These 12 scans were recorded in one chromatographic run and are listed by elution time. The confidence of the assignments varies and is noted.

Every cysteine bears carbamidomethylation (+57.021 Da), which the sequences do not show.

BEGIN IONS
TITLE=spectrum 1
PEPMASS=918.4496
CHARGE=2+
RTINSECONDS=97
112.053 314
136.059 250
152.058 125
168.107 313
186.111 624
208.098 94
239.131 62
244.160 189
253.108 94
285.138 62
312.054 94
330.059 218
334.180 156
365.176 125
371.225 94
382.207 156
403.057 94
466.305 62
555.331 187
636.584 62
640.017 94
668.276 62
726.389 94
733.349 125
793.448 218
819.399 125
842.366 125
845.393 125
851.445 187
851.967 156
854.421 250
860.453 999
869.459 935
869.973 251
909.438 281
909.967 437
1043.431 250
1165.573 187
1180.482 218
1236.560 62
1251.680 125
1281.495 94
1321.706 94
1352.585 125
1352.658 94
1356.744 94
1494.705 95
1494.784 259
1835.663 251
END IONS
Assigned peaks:
| m/z | ion |
|---|---|
| 842.366 | y8 |
| 1043.431 | y10 |
| 1180.482 | y11 |
| 1352.585 | y13 |
| 733.349 | y14^2+ |
| 371.225 | b3 |
| 793.448 | b7 |
| 1251.680 | b12 |
| 845.393 | b16^2+ |
| 668.276 | y13-NH3^2+ |
| 466.305 | b4-H2O |
| 1494.784 | b15-H3PO4 |
| 869.459 | p-H3PO4^2+ |
| 909.438 | p-H2O^2+ |
Suggested sequence: KLEIATHNSGSLSSS(ph)PK
ID confidence: weak
Close rivals: KLEIATHNSGSLSS(ph)SPK - very weak; KLEIATHNSGSLS(ph)SSPK - very weak; KLEIATHNSGS(ph)LSSSPK - very weak
The doubt is over which residue is modified.

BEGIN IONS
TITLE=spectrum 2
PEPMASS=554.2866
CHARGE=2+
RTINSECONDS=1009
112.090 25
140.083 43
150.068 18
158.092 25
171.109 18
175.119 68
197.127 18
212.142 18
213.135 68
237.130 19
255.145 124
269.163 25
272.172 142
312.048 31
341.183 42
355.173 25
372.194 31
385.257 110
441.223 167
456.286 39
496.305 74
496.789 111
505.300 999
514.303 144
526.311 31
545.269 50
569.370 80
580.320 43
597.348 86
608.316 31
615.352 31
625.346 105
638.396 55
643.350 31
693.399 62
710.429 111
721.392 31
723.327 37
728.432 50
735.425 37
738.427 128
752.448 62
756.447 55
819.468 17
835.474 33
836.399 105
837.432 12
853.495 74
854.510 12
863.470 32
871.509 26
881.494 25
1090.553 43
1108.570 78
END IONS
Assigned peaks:
| m/z | ion |
|---|---|
| 175.119 | y1 |
| 272.172 | y2 |
| 385.257 | y3 |
| 456.286 | y4 |
| 569.370 | y5 |
| 372.194 | b3 |
| 723.327 | b6 |
| 836.399 | b7 |
| 158.092 | y1-NH3 |
| 255.145 | y2-NH3 |
| 638.396 | y6-H3PO4 |
| 752.448 | y7-H3PO4 |
| 853.495 | y8-H3PO4 |
| 355.173 | b3-NH3 |
| 441.223 | b4-H3PO4 |
| 625.346 | b6-H3PO4 |
| 738.427 | b7-H3PO4 |
| 835.474 | b8-H3PO4 |
| 505.300 | p-H3PO4^2+ |
Suggested sequence: RTNS(ph)LALPR
ID confidence: very strong
Backbone bonds with an ion: 6 of 8

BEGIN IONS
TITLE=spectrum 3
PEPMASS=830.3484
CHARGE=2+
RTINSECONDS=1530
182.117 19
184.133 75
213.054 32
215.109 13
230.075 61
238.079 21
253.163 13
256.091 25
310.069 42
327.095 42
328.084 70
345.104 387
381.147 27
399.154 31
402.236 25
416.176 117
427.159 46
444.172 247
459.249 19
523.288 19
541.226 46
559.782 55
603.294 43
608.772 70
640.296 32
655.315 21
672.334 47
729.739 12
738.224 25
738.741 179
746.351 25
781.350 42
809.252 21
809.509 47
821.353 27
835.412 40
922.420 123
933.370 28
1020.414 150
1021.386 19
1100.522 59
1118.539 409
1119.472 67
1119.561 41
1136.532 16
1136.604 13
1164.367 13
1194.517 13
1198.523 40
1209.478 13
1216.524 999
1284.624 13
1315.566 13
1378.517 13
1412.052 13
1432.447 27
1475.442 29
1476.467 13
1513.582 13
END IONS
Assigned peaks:
| m/z | ion |
|---|---|
| 402.236 | y4 |
| 933.370 | y9 |
| 1119.472 | y11 |
| 1216.524 | y12 |
| 608.772 | y12^2+ |
| 230.075 | b2 |
| 345.104 | b3 |
| 444.172 | b4 |
| 541.226 | b5 |
| 640.296 | b6 |
| 1513.582 | b15 |
| 672.334 | y8-H3PO4 |
| 922.420 | y10-H3PO4 |
| 1118.539 | y12-H3PO4 |
| 1198.523 | y12-H2O |
| 559.782 | y12-H3PO4^2+ |
| 213.054 | b2-NH3 |
| 327.095 | b3-H2O |
| 416.176 | a4 |
Suggested sequence: DNDVPVSYS(ph)GSGGPTK
ID confidence: weak
Close rivals: DNDVPVSYSGS(ph)GGPTK - very weak
The doubt is over which residue is modified.

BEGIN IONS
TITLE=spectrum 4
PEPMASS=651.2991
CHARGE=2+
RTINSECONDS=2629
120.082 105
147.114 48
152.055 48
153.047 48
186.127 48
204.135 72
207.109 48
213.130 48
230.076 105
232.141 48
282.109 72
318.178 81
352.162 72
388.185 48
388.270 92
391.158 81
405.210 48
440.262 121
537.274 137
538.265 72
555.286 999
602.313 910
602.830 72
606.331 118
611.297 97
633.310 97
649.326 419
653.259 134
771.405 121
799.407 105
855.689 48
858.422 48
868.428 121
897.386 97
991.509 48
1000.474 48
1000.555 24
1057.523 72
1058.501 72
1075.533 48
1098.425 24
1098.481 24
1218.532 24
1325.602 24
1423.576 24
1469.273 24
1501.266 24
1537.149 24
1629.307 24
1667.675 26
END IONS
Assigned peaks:
| m/z | ion |
|---|---|
| 147.114 | y1 |
| 204.135 | y2 |
| 318.178 | y3 |
| 405.210 | y4 |
| 649.326 | y6 |
| 653.259 | b5 |
| 897.386 | b7 |
| 1098.481 | b9 |
| 388.185 | y4-NH3 |
| 440.262 | b4-H3PO4 |
| 555.286 | b5-H3PO4 |
| 799.407 | b7-H3PO4 |
| 1000.474 | b9-H3PO4 |
| 1057.523 | b10-H3PO4 |
| 602.313 | p-H3PO4^2+ |
| 120.082 | F immonium |
Suggested sequence: RTLS(ph)DPFSNGK
ID confidence: weak
Close rivals: RT(ph)LSDPFSNGK - weak
The doubt is over which residue is modified.

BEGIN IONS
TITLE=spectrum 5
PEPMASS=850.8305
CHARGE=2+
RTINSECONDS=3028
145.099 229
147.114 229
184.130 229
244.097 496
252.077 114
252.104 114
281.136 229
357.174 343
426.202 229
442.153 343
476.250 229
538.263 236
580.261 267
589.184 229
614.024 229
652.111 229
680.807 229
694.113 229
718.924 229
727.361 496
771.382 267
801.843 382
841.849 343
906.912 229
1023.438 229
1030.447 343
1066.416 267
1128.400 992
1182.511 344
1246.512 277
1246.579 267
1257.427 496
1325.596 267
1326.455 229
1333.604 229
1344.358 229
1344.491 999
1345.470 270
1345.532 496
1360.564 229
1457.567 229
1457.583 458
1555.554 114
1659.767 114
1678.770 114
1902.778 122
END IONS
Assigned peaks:
| m/z | ion |
|---|---|
| 147.114 | y1 |
| 1128.400 | y9 |
| 1344.491 | y11 |
| 1457.567 | y12 |
| 244.097 | b2 |
| 357.174 | b3 |
| 1030.447 | y9-H3PO4 |
| 1246.512 | y11-H3PO4 |
| 1326.455 | y11-H2O |
| 426.202 | b4-H2O |
| 801.843 | p-H3PO4^2+ |
Suggested sequence: DQLSESM(ox)SFSS(ph)QMK
ID confidence: weak
Close rivals: DQLSESM(ox)SFS(ph)SQMK - very weak; DQLSESM(ox)S(ph)FSSQMK - very weak
The doubt is over which residue is modified.

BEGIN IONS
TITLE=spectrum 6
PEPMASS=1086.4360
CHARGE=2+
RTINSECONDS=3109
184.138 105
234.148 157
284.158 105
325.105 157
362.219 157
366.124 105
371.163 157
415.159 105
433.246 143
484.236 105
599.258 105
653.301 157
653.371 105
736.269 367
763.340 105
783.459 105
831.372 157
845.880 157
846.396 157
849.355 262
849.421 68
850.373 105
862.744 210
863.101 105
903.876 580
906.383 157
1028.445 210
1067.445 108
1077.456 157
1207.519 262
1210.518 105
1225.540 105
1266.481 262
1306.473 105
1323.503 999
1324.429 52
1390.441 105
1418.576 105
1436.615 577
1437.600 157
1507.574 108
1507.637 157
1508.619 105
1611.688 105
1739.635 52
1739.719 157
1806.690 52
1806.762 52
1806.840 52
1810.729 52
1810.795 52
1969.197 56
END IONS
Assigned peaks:
| m/z | ion |
|---|---|
| 234.148 | y2 |
| 433.246 | y5 |
| 1266.481 | y12 |
| 1323.503 | y13 |
| 1436.615 | y14 |
| 1507.637 | y15 |
| 1806.762 | y18 |
| 903.876 | y18^2+ |
| 366.124 | b3 |
| 736.269 | b7 |
| 849.355 | b8 |
| 906.383 | b9 |
| 1739.635 | b16 |
| 1306.473 | y13-NH3 |
| 1418.576 | y14-H2O |
Suggested sequence: SYDPSDAIGTSSEEGY(ph)AGASK
ID confidence: strong
Backbone bonds with an ion: 7 of 20

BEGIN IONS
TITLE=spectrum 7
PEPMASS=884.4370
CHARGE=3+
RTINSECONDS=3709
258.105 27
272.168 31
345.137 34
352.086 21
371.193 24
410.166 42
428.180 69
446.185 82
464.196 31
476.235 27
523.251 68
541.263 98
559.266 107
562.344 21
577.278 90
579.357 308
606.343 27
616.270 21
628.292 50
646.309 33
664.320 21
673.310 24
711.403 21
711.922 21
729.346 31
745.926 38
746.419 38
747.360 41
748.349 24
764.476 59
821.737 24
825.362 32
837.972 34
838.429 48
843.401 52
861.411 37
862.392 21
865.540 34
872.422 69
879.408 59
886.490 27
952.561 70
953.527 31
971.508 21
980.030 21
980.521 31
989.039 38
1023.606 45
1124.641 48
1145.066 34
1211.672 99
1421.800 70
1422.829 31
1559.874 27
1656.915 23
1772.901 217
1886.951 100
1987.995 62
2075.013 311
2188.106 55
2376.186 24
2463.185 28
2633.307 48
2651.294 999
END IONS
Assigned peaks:
| m/z | ion |
|---|---|
| 272.168 | y2 |
| 579.357 | y5 |
| 764.476 | y7 |
| 865.540 | y8 |
| 952.561 | y9 |
| 1023.606 | y10 |
| 1124.641 | y11 |
| 1211.672 | y12 |
| 606.343 | y12^2+ |
| 1421.800 | y14 |
| 711.403 | y14^2+ |
| 838.429 | y16^2+ |
| 1772.901 | y17 |
| 1886.951 | y18 |
| 1987.995 | y19 |
| 2075.013 | y20 |
| 2188.106 | y21 |
| 1145.066 | y22^2+ |
| 2376.186 | y23 |
| 2463.185 | y24 |
| 821.737 | y24^3+ |
| 464.196 | b5 |
| 577.278 | b6 |
| 664.320 | b7 |
| 879.408 | b9 |
| 562.344 | y5-NH3 |
| 745.926 | y15-H3PO4^2+ |
| 837.972 | y17-H3PO4^2+ |
| 989.039 | y20-H3PO4^2+ |
| 258.105 | b3-H2O |
| 345.137 | b4-H2O |
| 446.185 | b5-H2O |
| 559.266 | b6-H2O |
| 646.309 | b7-H2O |
| 747.360 | b8-H2O |
| 861.411 | b9-H2O |
| 862.392 | b9-NH3 |
| 2651.294 | p |
Suggested sequence: TSSSTISTNPSS(ph)PISTASTGKPPLPR
ID confidence: strong
Backbone bonds with an ion: 18 of 25

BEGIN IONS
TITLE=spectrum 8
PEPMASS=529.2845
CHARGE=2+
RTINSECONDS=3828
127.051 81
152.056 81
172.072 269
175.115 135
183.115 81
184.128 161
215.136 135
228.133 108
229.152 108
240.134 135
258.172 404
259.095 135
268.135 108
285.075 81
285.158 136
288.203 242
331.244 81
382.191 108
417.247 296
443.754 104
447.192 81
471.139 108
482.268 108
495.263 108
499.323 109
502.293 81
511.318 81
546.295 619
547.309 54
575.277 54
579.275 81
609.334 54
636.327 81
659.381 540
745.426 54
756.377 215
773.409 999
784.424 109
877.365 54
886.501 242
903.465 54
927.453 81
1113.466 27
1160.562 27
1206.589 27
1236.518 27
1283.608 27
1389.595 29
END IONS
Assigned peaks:
| m/z | ion |
|---|---|
| 288.203 | y2 |
| 417.247 | y3 |
| 546.295 | y4 |
| 659.381 | y5 |
| 773.409 | y6 |
| 886.501 | y7 |
| 443.754 | y7^2+ |
| 172.072 | b2 |
| 285.158 | b3 |
| 495.263 | b5-NH3 |
| 228.133 | internal NI |
| 259.095 | internal EE |
Suggested sequence: GNINIEELR
ID confidence: very strong
Backbone bonds with an ion: 6 of 8

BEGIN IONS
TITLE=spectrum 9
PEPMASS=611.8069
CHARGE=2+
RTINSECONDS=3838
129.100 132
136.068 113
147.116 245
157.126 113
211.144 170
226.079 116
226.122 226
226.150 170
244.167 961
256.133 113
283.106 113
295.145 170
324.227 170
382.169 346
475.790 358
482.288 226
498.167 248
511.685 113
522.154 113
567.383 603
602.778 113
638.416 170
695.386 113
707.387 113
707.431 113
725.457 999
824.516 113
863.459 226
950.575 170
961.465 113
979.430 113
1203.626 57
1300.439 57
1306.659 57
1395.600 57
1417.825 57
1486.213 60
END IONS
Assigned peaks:
| m/z | ion |
|---|---|
| 147.116 | y1 |
| 244.167 | y2 |
| 567.383 | y5 |
| 638.416 | y6 |
| 725.457 | y7 |
| 824.516 | y8 |
| 498.167 | b5 |
| 707.431 | y7-H2O |
| 950.575 | y10-H3PO4 |
| 475.790 | y10-H3PO4^2+ |
| 211.144 | internal PL |
| 324.227 | internal PLI |
Suggested sequence: SSS(ph)GVSAPLIPK
ID confidence: strong
Backbone bonds with an ion: 6 of 11

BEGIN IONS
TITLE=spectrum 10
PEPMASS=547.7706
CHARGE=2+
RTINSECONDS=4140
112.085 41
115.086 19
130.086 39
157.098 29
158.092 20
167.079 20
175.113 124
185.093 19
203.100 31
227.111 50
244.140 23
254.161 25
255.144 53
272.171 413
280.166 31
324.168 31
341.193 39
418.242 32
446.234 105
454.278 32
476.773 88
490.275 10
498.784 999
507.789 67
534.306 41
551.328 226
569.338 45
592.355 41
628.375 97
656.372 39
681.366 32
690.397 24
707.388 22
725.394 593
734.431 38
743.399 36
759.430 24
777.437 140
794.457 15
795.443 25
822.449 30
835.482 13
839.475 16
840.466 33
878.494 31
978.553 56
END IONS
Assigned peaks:
| m/z | ion |
|---|---|
| 272.171 | y2 |
| 203.100 | b2 |
| 446.234 | b4 |
| 656.372 | b6 |
| 158.092 | y1-NH3 |
| 254.161 | y2-H2O |
| 255.144 | y2-NH3 |
| 341.193 | y3-H3PO4 |
| 454.278 | y4-H3PO4 |
| 551.328 | y5-H3PO4 |
| 794.457 | y7-H3PO4 |
| 185.093 | b2-H2O |
| 725.394 | b7-H3PO4 |
| 822.449 | b8-H3PO4 |
| 418.242 | a4 |
| 628.375 | a6 |
| 498.784 | p-H3PO4^2+ |
| 244.140 | internal SR |
Suggested sequence: TTSRPIS(ph)PR
ID confidence: very strong
Backbone bonds with an ion: 4 of 8

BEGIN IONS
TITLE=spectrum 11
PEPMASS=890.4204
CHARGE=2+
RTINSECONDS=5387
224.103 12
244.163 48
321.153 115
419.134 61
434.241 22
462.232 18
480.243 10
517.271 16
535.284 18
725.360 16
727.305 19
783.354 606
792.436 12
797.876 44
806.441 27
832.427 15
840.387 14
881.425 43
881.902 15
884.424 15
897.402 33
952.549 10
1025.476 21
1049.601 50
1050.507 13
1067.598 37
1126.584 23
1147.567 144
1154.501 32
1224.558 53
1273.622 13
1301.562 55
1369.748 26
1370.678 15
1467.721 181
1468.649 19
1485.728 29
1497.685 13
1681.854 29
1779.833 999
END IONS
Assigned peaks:
| m/z | ion |
|---|---|
| 244.163 | y2 |
| 727.305 | y7 |
| 840.387 | y8 |
| 1050.507 | y10 |
| 1147.567 | y11 |
| 1468.649 | y14 |
| 783.354 | y15^2+ |
| 952.549 | y10-H3PO4 |
| 1049.601 | y11-H3PO4 |
| 1273.622 | y13-H3PO4 |
| 1370.678 | y14-H3PO4 |
| 1467.721 | y15-H3PO4 |
| 535.284 | b6-H3PO4 |
| 881.425 | p-H2O^2+ |
| 881.902 | p-NH3^2+ |
| 1779.833 | p |
| 419.134 | internal PPGS(ph) |
Suggested sequence: LTPPGS(ph)PPILSASGT(ph)PK
ID confidence: moderate
Close rivals: LTPPGS(ph)PPILSAS(ph)GTPK - very weak; LTPPGS(ph)PPILS(ph)ASGTPK - very weak
The doubt is over which residue is modified.

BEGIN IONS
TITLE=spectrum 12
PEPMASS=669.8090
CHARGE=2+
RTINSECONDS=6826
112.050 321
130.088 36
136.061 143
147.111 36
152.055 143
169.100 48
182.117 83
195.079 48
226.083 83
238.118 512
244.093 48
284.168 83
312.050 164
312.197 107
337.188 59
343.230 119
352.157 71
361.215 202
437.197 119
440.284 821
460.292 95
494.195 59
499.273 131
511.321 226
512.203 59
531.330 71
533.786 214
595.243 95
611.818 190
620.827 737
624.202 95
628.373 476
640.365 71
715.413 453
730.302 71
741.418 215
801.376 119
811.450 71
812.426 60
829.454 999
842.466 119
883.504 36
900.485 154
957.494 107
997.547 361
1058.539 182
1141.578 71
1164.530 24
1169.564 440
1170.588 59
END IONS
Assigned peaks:
| m/z | ion |
|---|---|
| 361.215 | y3 |
| 460.292 | y4 |
| 531.330 | y5 |
| 628.373 | y6 |
| 715.413 | y7 |
| 829.454 | y8 |
| 900.485 | y9 |
| 997.547 | y10 |
| 499.273 | y10^2+ |
| 1164.530 | y11 |
| 624.202 | b6 |
| 811.450 | y8-H2O |
| 812.426 | y8-NH3 |
| 533.786 | y11-H3PO4^2+ |
| 244.093 | b3-H3PO4 |
| 620.827 | p-H3PO4^2+ |
Suggested sequence: SSS(ph)PANSPAVSVR
ID confidence: strong
Backbone bonds with an ion: 9 of 12

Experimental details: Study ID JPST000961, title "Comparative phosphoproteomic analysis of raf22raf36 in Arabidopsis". The sample analysed here came from Arabidopsis thaliana. Proteolytic enzyme: trypsin. Analysis was carried out on TripleTOF 5600.